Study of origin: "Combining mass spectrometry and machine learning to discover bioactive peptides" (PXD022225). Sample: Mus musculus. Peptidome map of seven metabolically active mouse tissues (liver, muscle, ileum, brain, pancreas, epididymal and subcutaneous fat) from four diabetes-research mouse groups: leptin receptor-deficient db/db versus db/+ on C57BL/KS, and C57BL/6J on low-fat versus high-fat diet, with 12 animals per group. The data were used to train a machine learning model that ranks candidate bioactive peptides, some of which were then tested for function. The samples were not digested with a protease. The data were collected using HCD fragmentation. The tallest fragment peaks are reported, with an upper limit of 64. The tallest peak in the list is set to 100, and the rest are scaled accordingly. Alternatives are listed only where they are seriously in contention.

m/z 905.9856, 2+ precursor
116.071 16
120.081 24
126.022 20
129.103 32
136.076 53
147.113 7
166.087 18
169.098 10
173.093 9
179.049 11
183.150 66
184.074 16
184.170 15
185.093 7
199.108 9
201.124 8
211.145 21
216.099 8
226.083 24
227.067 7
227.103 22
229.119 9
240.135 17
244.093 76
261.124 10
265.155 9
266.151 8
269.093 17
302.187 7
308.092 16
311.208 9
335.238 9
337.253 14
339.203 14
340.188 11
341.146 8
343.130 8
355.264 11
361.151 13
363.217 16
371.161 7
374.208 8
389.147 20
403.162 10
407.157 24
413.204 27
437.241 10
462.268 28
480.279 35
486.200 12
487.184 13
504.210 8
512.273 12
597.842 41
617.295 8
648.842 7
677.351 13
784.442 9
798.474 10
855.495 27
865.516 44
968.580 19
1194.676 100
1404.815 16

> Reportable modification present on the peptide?
None to report.

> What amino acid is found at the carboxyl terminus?
K (lysine).

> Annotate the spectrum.
147.113: y1 +K | 798.474: y7 | 855.495: y8 +G | 968.580: y9 +L | 1194.676: y11 +PE | 597.842: y11++ | 1404.815: y13 +PI | 784.442: y14++ +Y | 244.093: b2 +EN | 407.157: b3 +Y | 504.210: b4 +P | 617.295: b5 +I | 129.103: y1-H2O | 226.083: b2-H2O | 227.067: b2-NH3 | 389.147: b3-H2O | 486.200: b4-H2O | 487.184: b4-NH3 | 216.099: a2 | 183.150: int. PI-CO | 199.108: int. PE-CO | 211.145: int. PI | 227.103: int. PE | 261.124: int. YP | 340.188: int. IPE | 374.208: int. YPI | 437.241: int. PIPE | 136.076: Imm-Y

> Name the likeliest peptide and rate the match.
ENYPIPELGPNDVLLK (99%)

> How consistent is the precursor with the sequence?
The m/z should be 905.9829 in theory, so the error is +3.0 ppm.